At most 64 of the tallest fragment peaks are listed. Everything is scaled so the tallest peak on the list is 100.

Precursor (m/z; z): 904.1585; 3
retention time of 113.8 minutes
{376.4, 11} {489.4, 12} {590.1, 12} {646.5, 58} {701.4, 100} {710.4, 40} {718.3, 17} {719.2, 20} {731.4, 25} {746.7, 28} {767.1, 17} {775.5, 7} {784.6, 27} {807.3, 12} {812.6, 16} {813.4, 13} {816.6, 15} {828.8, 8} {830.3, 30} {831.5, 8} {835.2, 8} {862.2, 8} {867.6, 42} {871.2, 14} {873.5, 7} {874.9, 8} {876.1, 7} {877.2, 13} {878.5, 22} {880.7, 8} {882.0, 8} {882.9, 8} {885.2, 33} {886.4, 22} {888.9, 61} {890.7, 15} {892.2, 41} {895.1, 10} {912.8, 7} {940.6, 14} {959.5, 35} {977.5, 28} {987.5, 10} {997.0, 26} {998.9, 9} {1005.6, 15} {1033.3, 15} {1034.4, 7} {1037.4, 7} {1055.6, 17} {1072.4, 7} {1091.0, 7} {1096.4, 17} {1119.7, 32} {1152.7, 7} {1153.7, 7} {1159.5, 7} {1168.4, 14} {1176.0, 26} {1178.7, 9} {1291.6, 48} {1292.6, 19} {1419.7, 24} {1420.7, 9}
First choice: (+229.16)-DSVTVFVSNLPYSIEEPEVK(+229.16) 99%
Monoisotopic mass: 2709.4519 Da
Bond coverage: 10 of 19
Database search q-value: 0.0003
Organism: Mus musculus
Ions assigned: b7++ = 489.4; b10++ = 646.5; y4 = 701.4; y10++ = 710.4; b5 = 731.4; y11++ = 767.1; y5 = 830.3; y5 isotope = 831.5; y13++ = 867.6; b6 = 878.5; y6 = 959.5; b7 = 977.5; b16++ = 1005.6; y7-NH3 = 1055.6; y8 = 1159.5; b19++ = 1168.4; b9 = 1178.7; b10 = 1291.6; b10 isotope = 1292.6; y10 = 1419.7; y10 isotope = 1420.7

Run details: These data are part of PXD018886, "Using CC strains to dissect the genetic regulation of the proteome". The sample is from Mus musculus. Experimental condition: material: liver; strain: Collaborative Cross inbred strains (mixed); mixed: 10 Collaborative Cross mice of both sexes plus pooled reference channel. The proteins had been digested by trypsin. Fragmentation: CID; instrument: Orbitrap Fusion Lumos. Fragment tolerance: 0.5 m/z.